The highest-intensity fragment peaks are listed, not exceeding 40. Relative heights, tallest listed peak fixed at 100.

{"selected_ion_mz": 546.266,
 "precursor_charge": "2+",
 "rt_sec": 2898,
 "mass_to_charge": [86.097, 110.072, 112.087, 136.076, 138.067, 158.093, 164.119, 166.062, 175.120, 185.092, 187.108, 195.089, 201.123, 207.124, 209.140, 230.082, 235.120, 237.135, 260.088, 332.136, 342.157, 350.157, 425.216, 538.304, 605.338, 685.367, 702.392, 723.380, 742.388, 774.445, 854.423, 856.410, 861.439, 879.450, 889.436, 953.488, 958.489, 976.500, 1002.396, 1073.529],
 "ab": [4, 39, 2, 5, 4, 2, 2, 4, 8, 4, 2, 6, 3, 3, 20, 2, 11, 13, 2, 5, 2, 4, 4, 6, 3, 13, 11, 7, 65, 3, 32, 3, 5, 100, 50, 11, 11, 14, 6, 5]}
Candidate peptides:
1. DPHGFISYR: 0.99
Mods: none
Molecular formula: C50H70N14O14
Source protein: Mitochondrial import inner membrane translocase subunit TIM50 (TIMM50, Q3ZCQ8)
Position in protein: 209-217
Measured neutral mass: 1090.517 Da
Peaks accounted for:
ion	m/z
y1	175.120
y3	425.216
y4	538.304
y5	685.367
y6	742.388
y7	879.450
y8	976.500
y1-NH3	158.093
y7-H2O	861.439
y8-H2O	958.489
b3-H2O	332.136
a2	185.092
HG internal	195.089
IS internal	201.123
PH-CO internal	207.124
PH internal	235.120
HGF internal	342.157
imm L/I	86.097
imm H	110.072
imm R-NH3	112.087
imm Y	136.076

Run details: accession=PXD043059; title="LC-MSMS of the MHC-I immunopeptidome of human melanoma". Species sampled: Homo sapiens. The sample: extract: MHC class I immunoprecipitated peptides. The peptides under study were measured in the absence of a protease digestion step. Instrument: orbitrap.